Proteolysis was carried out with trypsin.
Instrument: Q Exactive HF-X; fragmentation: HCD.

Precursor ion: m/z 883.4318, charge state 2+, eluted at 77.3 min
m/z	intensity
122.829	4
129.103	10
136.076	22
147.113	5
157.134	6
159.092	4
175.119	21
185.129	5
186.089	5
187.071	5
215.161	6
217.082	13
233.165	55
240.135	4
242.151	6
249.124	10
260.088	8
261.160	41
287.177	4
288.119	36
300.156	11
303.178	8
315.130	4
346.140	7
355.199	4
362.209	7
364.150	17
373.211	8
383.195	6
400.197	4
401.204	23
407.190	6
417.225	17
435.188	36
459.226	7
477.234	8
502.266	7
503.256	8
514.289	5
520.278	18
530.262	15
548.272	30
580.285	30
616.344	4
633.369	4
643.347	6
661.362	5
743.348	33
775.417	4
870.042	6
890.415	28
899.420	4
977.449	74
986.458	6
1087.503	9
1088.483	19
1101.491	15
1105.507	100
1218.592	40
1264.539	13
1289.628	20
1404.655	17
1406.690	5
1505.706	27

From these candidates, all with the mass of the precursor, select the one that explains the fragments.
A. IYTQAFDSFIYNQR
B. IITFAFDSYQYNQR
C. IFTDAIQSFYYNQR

Answer: C
The b and y ion matches total 4 for A, 4 for B and 17 for C.

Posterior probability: 0.99
Explained peaks: 136.076: immonium Y | 157.134: internal AI-CO | 175.119: y1+ | 185.129: internal AI | 187.071: internal DA | 217.082: internal TD | 233.165: a2+ | 242.151: internal IQ | 249.124: internal FT | 261.160: b2+ | 288.119: internal TDA | 300.156: internal DAI | 303.178: y2+ | 346.140: internal FTD-H2O | 362.209: b3+ | 364.150: internal FTD | 400.197: y3-NH3+ | 401.204: internal TDAI | 417.225: y3+ | 435.188: internal FTDA | 459.226: b4-H2O+ | 477.234: b4+ | 520.278: a5+ | 530.262: b5-H2O+ | 548.272: b5+ | 580.285: y4+ | 643.347: b6-H2O+ | 661.362: b6+ | 743.348: y5+ | 890.415: y6+ | 977.449: y7+ | 1087.503: y8-H2O+ | 1088.483: y8-NH3+ | 1105.507: y8+ | 1218.592: y9+ | 1289.628: y10+ | 1404.655: y11+ | 1505.706: y12+